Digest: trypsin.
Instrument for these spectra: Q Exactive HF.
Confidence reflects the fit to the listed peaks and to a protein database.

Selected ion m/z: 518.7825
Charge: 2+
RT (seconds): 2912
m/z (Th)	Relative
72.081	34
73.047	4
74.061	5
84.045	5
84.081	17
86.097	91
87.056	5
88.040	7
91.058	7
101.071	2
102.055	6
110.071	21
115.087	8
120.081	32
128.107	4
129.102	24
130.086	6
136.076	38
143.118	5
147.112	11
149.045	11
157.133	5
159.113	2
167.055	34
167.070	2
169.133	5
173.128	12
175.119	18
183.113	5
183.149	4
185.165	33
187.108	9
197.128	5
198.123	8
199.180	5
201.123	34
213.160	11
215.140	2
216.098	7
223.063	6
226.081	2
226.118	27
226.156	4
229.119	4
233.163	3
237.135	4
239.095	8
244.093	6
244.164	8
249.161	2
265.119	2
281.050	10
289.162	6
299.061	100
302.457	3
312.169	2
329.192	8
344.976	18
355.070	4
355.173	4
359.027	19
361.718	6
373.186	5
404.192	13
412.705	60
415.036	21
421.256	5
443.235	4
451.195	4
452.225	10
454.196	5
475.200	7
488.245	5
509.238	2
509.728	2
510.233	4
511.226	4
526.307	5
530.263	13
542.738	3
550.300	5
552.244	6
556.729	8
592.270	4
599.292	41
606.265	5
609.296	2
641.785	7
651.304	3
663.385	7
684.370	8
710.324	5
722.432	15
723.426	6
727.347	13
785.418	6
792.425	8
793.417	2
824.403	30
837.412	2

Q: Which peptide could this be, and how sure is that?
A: LVPQFYGGR
Confidence: almost certain
Runners-up: none in contention

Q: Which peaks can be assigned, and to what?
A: 175.119 = y1; 289.162 = y3; 452.225 = y4; 599.292 = y5; 727.347 = y6; 824.403 = y7; 412.705 = y7(2+); 213.160 = b2; 710.324 = y6-17; 404.192 = y7-17(2+); 185.165 = a2; 373.186 = int PQF; 72.081 = V immonium; 84.045 = Q-17 immonium; 86.097 = L/I immonium; 101.071 = Q immonium; 120.081 = F immonium; 136.076 = Y immonium
Another precursor seems to contribute: DIVHSGLDYTM[Oxidation]ER/3 at m/z 517.91, with 229.119 = b2; 451.195 = y3; 552.244 = y4; 609.296 = b6; 837.412 = b8